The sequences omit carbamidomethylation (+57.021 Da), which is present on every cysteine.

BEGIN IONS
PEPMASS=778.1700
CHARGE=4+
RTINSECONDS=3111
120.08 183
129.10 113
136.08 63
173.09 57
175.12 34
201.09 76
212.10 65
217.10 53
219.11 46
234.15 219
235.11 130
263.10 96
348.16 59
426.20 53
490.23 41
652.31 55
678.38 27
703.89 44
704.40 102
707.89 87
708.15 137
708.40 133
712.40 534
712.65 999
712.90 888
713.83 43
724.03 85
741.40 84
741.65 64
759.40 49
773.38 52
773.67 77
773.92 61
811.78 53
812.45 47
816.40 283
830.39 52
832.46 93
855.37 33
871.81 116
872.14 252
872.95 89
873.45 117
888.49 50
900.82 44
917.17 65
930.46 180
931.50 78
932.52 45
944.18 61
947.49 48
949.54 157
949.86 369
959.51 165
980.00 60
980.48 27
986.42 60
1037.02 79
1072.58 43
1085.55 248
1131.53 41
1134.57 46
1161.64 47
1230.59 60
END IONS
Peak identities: 120.08 immonium F, 129.10 y1-H2O, 136.08 immonium Y, 234.15 y2, 235.11 a2, 263.10 b2, 704.40 y6, 712.40 y24++++, 712.65 y24++++ 13C, 712.90 y24++++ 13C2, 811.78 y20+++, 832.46 y7, 917.17 y23+++
Match: FDPSTKIYEISNRWKLAQVQVQKDSK via the M+1 peak 60%; else none of these 40%
Observed mass: 3108.651 Da (M+1 peak)

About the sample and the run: Sampled organism(s): Homo sapiens. Digestion: trypsin. Ions fragmented via HCD.